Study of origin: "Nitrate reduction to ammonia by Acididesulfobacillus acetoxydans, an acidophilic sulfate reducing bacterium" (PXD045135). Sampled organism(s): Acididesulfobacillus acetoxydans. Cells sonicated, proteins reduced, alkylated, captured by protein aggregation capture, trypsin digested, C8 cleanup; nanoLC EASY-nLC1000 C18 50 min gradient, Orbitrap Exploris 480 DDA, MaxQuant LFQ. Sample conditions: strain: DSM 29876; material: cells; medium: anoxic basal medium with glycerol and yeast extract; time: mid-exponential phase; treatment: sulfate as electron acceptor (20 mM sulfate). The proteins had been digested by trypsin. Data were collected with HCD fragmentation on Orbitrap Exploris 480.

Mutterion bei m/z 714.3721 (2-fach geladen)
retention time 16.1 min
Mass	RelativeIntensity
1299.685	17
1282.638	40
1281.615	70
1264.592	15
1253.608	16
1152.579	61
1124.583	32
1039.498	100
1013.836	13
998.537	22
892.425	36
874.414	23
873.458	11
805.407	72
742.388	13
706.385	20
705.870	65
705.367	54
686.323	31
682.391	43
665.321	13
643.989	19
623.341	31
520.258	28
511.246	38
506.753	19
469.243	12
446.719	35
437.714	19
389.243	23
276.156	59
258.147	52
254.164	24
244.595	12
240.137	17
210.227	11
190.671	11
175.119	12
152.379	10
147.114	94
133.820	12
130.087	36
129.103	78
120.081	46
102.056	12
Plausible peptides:
1. RPHAEVDSFLEK (prob. 99%)
Share of listed intensity explained: 76%; Species: Acididesulfobacillus acetoxydans; Observed mass: 1426.730 Da
Identified fragments: imm E = 102.056 | imm F = 120.081 | y1-H2O = 129.103 | y1-NH3 = 130.087 | y1 = 147.114 | b2 = 254.164 | y2-H2O = 258.147 | y2 = 276.156 | y3 = 389.243 | b8-H2O^2 = 437.714 | b8^2 = 446.719 | b9-H2O^2 = 511.246 | b9^2 = 520.258 | y5 = 623.341 | prec-H2O^2 = 705.367 | prec-H2O^2 isotope = 705.870 | b7 = 805.407 | b8-H2O = 874.414 | b8 = 892.425 | b9 = 1039.498 | a10 = 1124.583 | b10 = 1152.579 | y11-H2O = 1253.608 | b11-NH3 = 1264.592 | b11 = 1281.615